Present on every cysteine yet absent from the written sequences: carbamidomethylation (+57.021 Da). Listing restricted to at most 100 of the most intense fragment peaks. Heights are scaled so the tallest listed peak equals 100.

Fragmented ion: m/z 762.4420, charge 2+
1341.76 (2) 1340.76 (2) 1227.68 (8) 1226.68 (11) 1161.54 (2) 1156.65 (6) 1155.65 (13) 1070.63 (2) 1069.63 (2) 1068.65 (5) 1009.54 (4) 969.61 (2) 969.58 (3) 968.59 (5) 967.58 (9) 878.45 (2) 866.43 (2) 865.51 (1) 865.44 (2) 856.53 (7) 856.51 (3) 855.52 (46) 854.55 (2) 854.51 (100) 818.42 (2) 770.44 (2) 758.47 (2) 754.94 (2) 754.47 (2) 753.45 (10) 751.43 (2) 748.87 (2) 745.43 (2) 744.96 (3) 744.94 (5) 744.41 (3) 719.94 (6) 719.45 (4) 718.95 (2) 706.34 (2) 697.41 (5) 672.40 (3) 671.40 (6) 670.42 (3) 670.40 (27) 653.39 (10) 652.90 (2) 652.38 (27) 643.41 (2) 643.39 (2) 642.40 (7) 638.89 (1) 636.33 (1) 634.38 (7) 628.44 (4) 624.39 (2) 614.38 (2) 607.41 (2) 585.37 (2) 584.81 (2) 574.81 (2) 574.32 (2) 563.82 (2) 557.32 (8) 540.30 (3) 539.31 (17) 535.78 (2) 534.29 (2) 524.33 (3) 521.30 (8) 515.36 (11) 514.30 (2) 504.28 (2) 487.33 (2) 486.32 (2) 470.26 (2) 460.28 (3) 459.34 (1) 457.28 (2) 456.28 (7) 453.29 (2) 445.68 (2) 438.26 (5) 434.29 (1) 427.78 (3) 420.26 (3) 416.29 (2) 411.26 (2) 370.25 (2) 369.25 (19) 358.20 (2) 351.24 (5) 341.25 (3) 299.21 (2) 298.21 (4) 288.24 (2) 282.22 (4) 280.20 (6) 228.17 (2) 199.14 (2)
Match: SPIASTLPELVQRL (0.99)
Modifications: none | Monoisotopic mass: 1522.8719 Da | Intensity explained: 60% | Taxon: Homo sapiens | Residues the ladder does not order: S1-I3, P8-E9, R13-L14
What each peak is: 280.20 -> b3-H2O; 288.24 -> y2; 298.21 -> b3; 341.25 -> a4; 351.24 -> b4-H2O; 369.25 -> b4; 370.25 -> b4 M+1; 416.29 -> y3; 427.78 -> y7^2+; 438.26 -> b5-H2O; 456.28 -> b5; 457.28 -> b5 M+1; 515.36 -> y4; 539.31 -> b6-H2O; 557.32 -> b6; 628.44 -> y5; 642.40 -> a7; 652.38 -> b7-H2O; 670.40 -> b7; 753.45 -> precursor-H2O^2+; 854.51 -> y7; 967.58 -> y8; 968.59 -> y8 M+1; 1009.54 -> b10; 1068.65 -> y9; 1069.63 -> y9 M+1; 1155.65 -> y10; 1156.65 -> y10 M+1; 1226.68 -> y11; 1227.68 -> y11 M+1

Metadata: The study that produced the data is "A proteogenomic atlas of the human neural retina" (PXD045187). Organism(s): Homo sapiens. Experimental condition: material: neural retina; clinical group: healthy (no visual impairment). Protein digestion was performed with chymotrypsin. The data come from timsTOF Pro 2. The fragment scans are low resolution (about ±0.5 m/z).